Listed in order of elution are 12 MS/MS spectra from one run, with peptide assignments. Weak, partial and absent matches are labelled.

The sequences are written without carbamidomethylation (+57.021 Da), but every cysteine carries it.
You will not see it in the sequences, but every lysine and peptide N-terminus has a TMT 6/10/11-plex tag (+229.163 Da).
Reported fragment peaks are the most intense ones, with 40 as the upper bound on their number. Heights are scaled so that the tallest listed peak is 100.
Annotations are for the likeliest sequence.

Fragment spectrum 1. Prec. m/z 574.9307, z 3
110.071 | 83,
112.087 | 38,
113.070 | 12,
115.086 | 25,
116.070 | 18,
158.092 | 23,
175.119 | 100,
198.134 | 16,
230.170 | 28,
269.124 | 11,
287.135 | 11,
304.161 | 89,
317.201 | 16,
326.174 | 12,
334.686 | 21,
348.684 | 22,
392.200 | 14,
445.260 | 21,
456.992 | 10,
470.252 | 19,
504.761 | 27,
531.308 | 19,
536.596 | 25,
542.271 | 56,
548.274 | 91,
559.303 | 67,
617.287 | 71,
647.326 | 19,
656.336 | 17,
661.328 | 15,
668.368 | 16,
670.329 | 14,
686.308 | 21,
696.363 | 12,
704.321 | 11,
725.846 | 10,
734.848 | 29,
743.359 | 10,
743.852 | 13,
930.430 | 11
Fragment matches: 175.119 = y1+ +R; 304.161 = y2+ +E; 617.287 = y5+ +PSE; 317.201 = b1+ +S; 445.260 = b2+ +Q; 559.303 = b3+ +N; 696.363 = b4+ +H; 348.684 = b4++; 392.200 = b5++ +S; 470.252 = b6++ +R; 158.092 = y1-NH3+; 287.135 = y2-NH3+; 686.308 = y6-H3PO4+; 504.761 = b7-H3PO4++; 661.328 = b10-H3PO4++; 725.846 = b11-H3PO4++; 531.308 = a3+; 668.368 = a4+; 542.271 = precursor-H3PO4+++; 110.071 = H immonium; 112.087 = R-NH3 immonium; 230.170 = cleaved tag
Possible sequences:
1. SQNHSRS(ph)PSEER, probability 95%
Theoretical neutral mass: 1721.7685 Da
Explained intensity: 68%
Neutral mass: 1721.770 Da

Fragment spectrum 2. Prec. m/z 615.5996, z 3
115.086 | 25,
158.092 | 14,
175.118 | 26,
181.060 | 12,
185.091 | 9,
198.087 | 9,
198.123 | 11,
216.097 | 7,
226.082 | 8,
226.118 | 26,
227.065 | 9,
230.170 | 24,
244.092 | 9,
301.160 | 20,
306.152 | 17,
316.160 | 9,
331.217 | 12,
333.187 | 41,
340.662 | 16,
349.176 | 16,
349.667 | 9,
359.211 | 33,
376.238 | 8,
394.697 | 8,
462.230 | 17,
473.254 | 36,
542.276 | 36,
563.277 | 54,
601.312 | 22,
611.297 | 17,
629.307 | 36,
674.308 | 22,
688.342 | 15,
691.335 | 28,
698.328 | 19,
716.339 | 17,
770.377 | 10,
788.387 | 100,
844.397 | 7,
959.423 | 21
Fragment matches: 175.118 = y1+ +R; 333.187 = y3+ +GT; 462.230 = y4+ +E; 563.277 = y5+ +T; 691.335 = y6+ +Q; 788.387 = y7+ +P; 394.697 = y7++; 359.211 = b1+ +E; 473.254 = b2+ +N; 158.092 = y1-NH3+; 316.160 = y3-NH3+; 674.308 = y6-NH3+; 770.377 = y7-H2O+; 542.276 = b3-H3PO4+; 629.307 = b4-H3PO4+; 716.339 = b5-H3PO4+; 844.397 = b6-H3PO4+; 959.423 = b7-H3PO4+; 331.217 = a1+; 198.087 = internal SQ-H2O; 198.123 = internal PQ-CO; 216.097 = internal SQ; 226.118 = internal PQ; 244.092 = internal QD; 230.170 = cleaved tag
Possible sequences:
1. ENS(ph)SSQDPQTEGTR, probability 45%
2. ENSS(ph)SQDPQTEGTR, probability 25%
3. ENSSS(ph)QDPQTEGTR, probability 25%
Neutral mass: 1843.777 Da

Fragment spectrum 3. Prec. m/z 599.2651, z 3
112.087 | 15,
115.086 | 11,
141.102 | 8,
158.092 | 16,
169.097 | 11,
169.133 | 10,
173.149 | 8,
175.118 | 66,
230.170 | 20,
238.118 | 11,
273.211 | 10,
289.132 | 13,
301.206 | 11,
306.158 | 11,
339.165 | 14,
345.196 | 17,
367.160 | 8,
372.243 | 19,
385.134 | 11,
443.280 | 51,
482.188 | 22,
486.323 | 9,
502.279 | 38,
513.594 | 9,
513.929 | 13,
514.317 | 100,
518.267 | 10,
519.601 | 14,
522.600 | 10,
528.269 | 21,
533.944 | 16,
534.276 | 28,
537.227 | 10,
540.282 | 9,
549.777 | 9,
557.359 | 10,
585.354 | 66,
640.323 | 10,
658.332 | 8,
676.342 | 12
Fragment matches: 175.118 = y1+ +R; 306.158 = y2+ +M; 502.279 = y4+ +PV; 676.342 = y6+ +SS; 345.196 = b1+ +D; 158.092 = y1-NH3+; 289.132 = y2-NH3+; 658.332 = y6-H2O+; 112.087 = R-NH3 immonium; 230.170 = cleaved tag
Possible sequences:
1. DRT(ph)S(ph)RDSSPVMR, probability 35%
2. DRTS(ph)RDSS(ph)PVMR, probability 25%
3. DRT(ph)SRDSS(ph)PVMR, probability 20%
4. another sequence or form, probability 20%
Neutral mass: 1794.773 Da

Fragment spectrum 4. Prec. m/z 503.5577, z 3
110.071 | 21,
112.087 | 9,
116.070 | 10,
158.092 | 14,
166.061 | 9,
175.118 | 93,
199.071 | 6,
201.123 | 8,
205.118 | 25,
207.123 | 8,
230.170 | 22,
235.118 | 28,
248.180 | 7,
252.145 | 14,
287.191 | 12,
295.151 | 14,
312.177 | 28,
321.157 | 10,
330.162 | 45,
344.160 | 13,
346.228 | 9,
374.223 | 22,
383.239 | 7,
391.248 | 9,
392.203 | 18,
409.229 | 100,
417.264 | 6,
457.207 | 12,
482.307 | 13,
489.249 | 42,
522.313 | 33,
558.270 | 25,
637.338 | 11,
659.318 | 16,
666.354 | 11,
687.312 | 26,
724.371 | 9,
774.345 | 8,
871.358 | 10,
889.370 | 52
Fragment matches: 175.118 = y1+ +R; 312.177 = y2+ +H; 409.229 = y3+ +P; 205.118 = y3++; 522.313 = y4+ +L; 637.338 = y5+ +D; 724.371 = y6+ +S; 287.191 = b1+ +G; 374.223 = b2+ +S; 489.249 = b3+ +D; 158.092 = y1-NH3+; 295.151 = y2-NH3+; 392.203 = y3-NH3+; 558.270 = b4-H3PO4+; 687.312 = b5-H3PO4+; 774.345 = b6-H3PO4+; 889.370 = b7-H3PO4+; 346.228 = a2+; 207.123 = internal PH-CO; 235.118 = internal PH; 110.071 = H immonium; 112.087 = R-NH3 immonium; 230.170 = cleaved tag
Possible sequences:
1. GSDS(ph)ESDLPHR, probability 95%
Theoretical neutral mass: 1507.6507 Da
Explained intensity: 75%
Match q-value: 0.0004
Neutral mass: 1507.651 Da

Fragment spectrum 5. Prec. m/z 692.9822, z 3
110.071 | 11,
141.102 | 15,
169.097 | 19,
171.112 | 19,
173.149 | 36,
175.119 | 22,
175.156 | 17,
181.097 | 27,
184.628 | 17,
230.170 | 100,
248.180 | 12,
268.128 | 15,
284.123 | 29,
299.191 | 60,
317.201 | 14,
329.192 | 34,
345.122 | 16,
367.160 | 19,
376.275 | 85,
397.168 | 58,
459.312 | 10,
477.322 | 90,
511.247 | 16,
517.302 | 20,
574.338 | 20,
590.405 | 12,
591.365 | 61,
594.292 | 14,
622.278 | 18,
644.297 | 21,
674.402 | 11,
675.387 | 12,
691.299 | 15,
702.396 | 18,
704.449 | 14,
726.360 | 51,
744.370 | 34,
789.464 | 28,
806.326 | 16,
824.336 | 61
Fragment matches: 376.275 = y1+ +K; 477.322 = y2+ +T; 591.365 = y3+ +N; 789.464 = y5+ +PT; 397.168 = b1+ +S(ph); 622.278 = b3+ +PQ; 824.336 = b5+ +SD; 459.312 = y2-H2O+; 574.338 = y3-NH3+; 674.402 = y4-H2O+; 675.387 = y4-NH3+; 691.299 = b4-H2O+; 726.360 = b5-H3PO4+; 806.326 = b5-H2O+; 141.102 = internal PA-CO; 169.097 = internal PA; 284.123 = internal DPA; 230.170 = cleaved tag
Possible sequences:
1. S(ph)PQSDPADT(ph)PTNTK, probability 99%
Theoretical neutral mass: 2075.9219 Da
Explained intensity: 60%
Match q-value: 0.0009
Neutral mass: 2075.925 Da

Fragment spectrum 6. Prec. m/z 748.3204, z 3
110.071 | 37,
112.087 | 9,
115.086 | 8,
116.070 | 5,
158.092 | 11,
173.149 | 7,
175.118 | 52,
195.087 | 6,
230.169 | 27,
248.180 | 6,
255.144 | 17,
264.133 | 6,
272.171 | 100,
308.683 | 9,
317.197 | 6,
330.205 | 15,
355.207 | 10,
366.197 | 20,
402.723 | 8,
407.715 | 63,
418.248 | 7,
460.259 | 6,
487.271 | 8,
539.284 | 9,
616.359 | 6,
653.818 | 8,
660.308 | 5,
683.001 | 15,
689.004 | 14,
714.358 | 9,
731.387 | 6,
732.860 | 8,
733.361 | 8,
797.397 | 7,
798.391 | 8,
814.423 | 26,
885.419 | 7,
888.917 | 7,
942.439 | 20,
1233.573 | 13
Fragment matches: 175.118 = y1+ +R; 272.171 = y2+ +P; 460.259 = b2+ +TE; 616.359 = b3+ +R; 308.683 = b3++; 731.387 = b4+ +D; 366.197 = b4++; 158.092 = y1-NH3+; 255.144 = y2-NH3+; 355.207 = y3-H3PO4+; 798.391 = y7-H3PO4+; 885.419 = y8-H3PO4+; 942.439 = y9-H3PO4+; 1233.573 = y12-H3PO4+; 714.358 = b4-NH3+; 814.423 = b5-H3PO4+; 407.715 = b5-H3PO4++; 653.818 = b11-H3PO4++; 195.087 = internal GH; 110.071 = H immonium; 112.087 = R-NH3 immonium; 230.169 = cleaved tag
Possible sequences:
1. TERDT(ph)PGHGSGWAET(ph)PR, probability 99%
Theoretical neutral mass: 2241.9408 Da
Explained intensity: 76%
Neutral mass: 2241.939 Da

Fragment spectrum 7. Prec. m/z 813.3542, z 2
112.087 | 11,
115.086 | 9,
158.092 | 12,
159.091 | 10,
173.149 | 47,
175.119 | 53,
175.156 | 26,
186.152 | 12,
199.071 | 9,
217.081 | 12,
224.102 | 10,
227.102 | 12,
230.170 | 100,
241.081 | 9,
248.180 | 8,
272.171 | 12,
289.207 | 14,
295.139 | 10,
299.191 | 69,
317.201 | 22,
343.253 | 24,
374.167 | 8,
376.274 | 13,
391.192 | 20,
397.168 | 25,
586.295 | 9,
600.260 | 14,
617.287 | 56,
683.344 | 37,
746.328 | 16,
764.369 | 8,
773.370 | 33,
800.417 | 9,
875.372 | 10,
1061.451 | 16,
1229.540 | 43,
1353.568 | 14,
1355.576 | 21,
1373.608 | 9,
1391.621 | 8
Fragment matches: 376.274 = y1+ +K; 1061.451 = y7+; 1229.540 = y9+ +PA; 397.168 = b1+ +S(ph); 683.344 = b5-H3PO4+; 764.369 = precursor-H3PO4++; 230.170 = cleaved tag
Possible sequences:
1. S(ph)PASEAACS(ph)K, probability 85%
2. another sequence or form, probability 15%
Theoretical neutral mass: 1624.6975 Da
Explained intensity: 28%
Neutral mass: 1624.694 Da

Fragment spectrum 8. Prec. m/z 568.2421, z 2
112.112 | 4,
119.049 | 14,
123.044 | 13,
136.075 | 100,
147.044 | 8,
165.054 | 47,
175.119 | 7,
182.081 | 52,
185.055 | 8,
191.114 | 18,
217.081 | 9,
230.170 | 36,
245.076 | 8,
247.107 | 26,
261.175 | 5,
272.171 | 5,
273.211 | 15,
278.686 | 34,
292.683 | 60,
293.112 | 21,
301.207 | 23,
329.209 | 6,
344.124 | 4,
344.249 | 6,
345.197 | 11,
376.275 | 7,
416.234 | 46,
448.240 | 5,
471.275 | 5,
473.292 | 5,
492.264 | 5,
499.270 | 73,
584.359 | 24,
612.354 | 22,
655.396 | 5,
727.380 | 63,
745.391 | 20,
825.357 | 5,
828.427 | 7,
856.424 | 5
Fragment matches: 182.081 = y1+ +Y; 301.207 = b1+ +A; 416.234 = b2+ +D; 825.357 = b5+ +T(ph)LD; 293.112 = y2-H2O+; 499.270 = b3-H3PO4+; 612.354 = b4-H3PO4+; 727.380 = b5-H3PO4+; 856.424 = b6-H3PO4+; 273.211 = a1+; 217.081 = internal DE-CO; 245.076 = internal DE; 136.075 = Y immonium; 230.170 = cleaved tag
Possible sequences:
1. ADT(ph)LDEY, probability 90%
Theoretical neutral mass: 1134.4685 Da
Explained intensity: 57%
Neutral mass: 1134.470 Da

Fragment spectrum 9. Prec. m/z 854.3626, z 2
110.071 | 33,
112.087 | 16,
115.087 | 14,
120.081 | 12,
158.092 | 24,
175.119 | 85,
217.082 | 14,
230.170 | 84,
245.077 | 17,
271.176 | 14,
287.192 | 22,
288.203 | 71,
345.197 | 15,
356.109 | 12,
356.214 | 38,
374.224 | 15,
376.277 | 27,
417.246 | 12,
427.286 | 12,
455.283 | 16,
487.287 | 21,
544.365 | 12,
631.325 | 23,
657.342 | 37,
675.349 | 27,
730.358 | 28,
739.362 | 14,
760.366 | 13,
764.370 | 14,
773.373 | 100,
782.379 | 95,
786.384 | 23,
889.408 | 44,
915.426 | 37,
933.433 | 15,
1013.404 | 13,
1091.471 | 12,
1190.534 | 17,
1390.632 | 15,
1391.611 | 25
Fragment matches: 175.119 = y1+ +R; 288.203 = y2+ +L; 417.246 = y3+ +E; 287.192 = b1+ +G; 374.224 = b2+ +S; 1013.404 = b7+; 158.092 = y1-NH3+; 271.176 = y2-NH3+; 631.325 = y5-CH4SO+; 760.366 = y6-CH4SO+; 889.408 = y7-CH4SO+; 356.214 = b2-H2O+; 455.283 = b3-H2O+; 657.342 = b5-H3PO4+; 786.384 = b6-H3PO4+; 915.426 = b7-H3PO4+; 112.087 = R-NH3 immonium; 230.170 = cleaved tag
Possible sequences:
1. GSVS(ph)DEEMM(ox)ELR, probability 35%
2. GS(ph)VSDEEM(ox)MELR, probability 30%
3. GSVS(ph)DEEM(ox)MELR, probability 30%
Neutral mass: 1706.711 Da

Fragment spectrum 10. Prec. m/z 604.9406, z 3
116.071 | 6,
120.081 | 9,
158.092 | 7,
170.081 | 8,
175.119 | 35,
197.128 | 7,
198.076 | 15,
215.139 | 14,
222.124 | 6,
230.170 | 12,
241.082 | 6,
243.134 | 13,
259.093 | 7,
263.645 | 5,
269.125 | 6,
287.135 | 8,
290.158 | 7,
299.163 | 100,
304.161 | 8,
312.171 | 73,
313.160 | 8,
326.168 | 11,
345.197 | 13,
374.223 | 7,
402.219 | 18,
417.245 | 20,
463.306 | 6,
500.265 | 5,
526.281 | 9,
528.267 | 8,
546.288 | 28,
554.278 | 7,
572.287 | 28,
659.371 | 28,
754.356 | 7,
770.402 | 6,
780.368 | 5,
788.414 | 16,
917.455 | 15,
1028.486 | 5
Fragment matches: 175.119 = y1+ +R; 304.161 = y2+ +E; 417.245 = y3+ +I; 546.288 = y4+ +E; 659.371 = y5+ +I; 788.414 = y6+ +E; 917.455 = y7+ +E; 345.197 = b1+ +D; 402.219 = b2+ +G; 158.092 = y1-NH3+; 287.135 = y2-NH3+; 770.402 = y6-H2O+; 1028.486 = y8-H2O+; 374.223 = a2+; 215.139 = internal EI-CO; 241.082 = internal EE-H2O; 243.134 = internal EI; 259.093 = internal EE; 230.170 = cleaved tag
Possible sequences:
1. DGTS(ph)PEEEIEIER, probability 85%
2. DGT(ph)SPEEEIEIER, probability 15%
Theoretical neutral mass: 1811.8029 Da
Explained intensity: 44%
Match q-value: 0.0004
Neutral mass: 1811.800 Da

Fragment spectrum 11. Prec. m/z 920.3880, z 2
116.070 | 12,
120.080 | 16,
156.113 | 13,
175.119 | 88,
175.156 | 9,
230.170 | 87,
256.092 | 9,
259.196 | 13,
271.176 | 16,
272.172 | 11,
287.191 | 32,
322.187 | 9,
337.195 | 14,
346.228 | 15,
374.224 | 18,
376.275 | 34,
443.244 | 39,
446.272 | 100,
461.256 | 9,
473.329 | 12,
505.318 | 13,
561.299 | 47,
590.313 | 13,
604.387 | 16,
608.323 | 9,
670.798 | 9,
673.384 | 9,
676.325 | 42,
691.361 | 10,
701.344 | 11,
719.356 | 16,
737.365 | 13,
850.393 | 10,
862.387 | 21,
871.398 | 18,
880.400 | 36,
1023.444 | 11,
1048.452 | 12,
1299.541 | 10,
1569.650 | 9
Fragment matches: 175.119 = y1+ +R; 446.272 = y4+ +SAI; 561.299 = y5+ +D; 676.325 = y6+ +D; 1023.444 = y9+ +MTD; 1299.541 = y11+ +FE; 287.191 = b1+ +G; 374.224 = b2+ +S; 271.176 = y2-NH3+; 443.244 = b3-H3PO4+; 590.313 = b4-H3PO4+; 719.356 = b5-H3PO4+; 850.393 = b6-H3PO4+; 259.196 = a1+; 346.228 = a2+; 871.398 = precursor-H3PO4++; 120.080 = F immonium; 230.170 = cleaved tag
Possible sequences:
1. GSS(ph)FEMTDDDSAIR, probability 70%
2. GSSFEMT(ph)DDDSAIR, probability 25%
Neutral mass: 1838.761 Da

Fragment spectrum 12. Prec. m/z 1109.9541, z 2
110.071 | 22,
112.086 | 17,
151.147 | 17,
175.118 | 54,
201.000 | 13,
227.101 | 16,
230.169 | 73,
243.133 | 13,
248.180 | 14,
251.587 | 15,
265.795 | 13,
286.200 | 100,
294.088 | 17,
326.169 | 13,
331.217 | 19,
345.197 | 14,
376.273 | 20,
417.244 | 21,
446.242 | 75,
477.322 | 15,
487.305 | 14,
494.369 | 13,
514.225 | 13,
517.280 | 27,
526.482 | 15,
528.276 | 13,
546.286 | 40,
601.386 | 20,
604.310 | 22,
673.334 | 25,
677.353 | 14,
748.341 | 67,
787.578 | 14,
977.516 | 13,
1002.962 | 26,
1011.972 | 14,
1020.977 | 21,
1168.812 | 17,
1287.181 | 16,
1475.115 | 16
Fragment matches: 175.118 = y1+ +R; 417.244 = y3+ +LE; 546.286 = y4+ +E; 748.341 = y6+ +SD; 331.217 = b1+ +T; 446.242 = b2+ +D; 517.280 = b3+ +A; 604.310 = b4+ +S; 528.276 = y4-H2O+; 673.334 = b5-H3PO4+; 112.086 = R-NH3 immonium; 230.169 = cleaved tag
Possible sequences:
1. TDASS(ph)ASS(ph)FLDSDELER, probability 40%
2. TDASS(ph)AS(ph)SFLDSDELER, probability 40%
3. TDASSAS(ph)S(ph)FLDSDELER, probability 15%
Neutral mass: 2217.894 Da

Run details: Source species: Homo sapiens. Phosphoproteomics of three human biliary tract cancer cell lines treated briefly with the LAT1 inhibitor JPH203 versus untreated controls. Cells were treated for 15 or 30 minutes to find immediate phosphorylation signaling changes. Tryptic phosphopeptides enriched by Fe(III)-IMAC, TMT 10-plex labeled, mixed, high pH C18 fractionated; nano LC-MS/MS on Q Exactive, MS2-based TMT quantitation. Sample details: material: biliary tract cancer cells; strain: KKU-100; time: 15 min; extract: Fe(III)-IMAC phosphopeptide enrichment. enzyme=trypsin. Instrument | Q Exactive.